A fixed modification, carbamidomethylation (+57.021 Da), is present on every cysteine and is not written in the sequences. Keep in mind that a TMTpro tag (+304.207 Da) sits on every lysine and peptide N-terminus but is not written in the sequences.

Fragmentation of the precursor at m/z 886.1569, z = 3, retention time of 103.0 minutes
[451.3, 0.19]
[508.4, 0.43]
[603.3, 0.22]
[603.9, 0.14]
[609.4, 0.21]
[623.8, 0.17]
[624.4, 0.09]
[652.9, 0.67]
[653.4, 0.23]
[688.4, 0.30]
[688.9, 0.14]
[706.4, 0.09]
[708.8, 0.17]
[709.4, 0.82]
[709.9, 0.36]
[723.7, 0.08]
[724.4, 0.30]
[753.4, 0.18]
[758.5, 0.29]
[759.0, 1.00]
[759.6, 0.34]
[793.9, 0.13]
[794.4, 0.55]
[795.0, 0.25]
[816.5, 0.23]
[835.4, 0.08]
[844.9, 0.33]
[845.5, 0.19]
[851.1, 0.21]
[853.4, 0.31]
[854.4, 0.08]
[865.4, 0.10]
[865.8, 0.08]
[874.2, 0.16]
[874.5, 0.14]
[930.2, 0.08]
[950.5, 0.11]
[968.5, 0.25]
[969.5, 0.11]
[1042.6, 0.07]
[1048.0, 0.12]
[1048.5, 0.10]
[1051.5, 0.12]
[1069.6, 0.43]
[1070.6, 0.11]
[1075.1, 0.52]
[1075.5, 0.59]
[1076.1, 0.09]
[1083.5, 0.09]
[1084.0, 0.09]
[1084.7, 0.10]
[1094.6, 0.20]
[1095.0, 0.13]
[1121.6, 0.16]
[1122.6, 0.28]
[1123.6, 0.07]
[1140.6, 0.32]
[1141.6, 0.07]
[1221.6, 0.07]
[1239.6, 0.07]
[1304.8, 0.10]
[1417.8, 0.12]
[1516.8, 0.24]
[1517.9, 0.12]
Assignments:
451.3 y1
508.4 y2
609.4 y3
652.9 b9++
706.4 y4-H2O
709.4 b10++
724.4 y4
759.0 b11++
794.4 b12++
816.5 b5
844.9 b13++
853.4 y5
854.4 y5 iso1
950.5 y6-H2O
968.5 y6
969.5 y6 iso1
1042.6 b7
1051.5 y7-H2O
1069.6 y7
1075.5 b17++
1094.6 b18-H2O++
1122.6 y8-H2O
1140.6 y8
1141.6 y8 iso1
1221.6 y9-H2O
1239.6 y9
1304.8 b9
1417.8 b10
1516.8 b11
1517.9 b11 iso1
Best match: IVADLPEYVLVATDEDTGK
How sure: 0.99
Molecular formula: C107[13C]14H196N22[15N]4O39
Mass error: -0.6 ppm
Explained intensity: 60%
From protein: N-acetyltransferase domain-containing protein (KY5_3304c, A0A291Q9M1)
Measured neutral mass: 2655.449 Da

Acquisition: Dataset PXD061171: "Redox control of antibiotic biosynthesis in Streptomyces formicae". Species sampled: Streptomyces formicae. Recorded for this sample: material: whole-cell biomass; medium: SFM agar; time: 5 days growth. Proteolysis: trypsin. MS2 spectra: CID, acquired on Orbitrap Eclipse. Fragment m/z values are accurate only to about 0.5.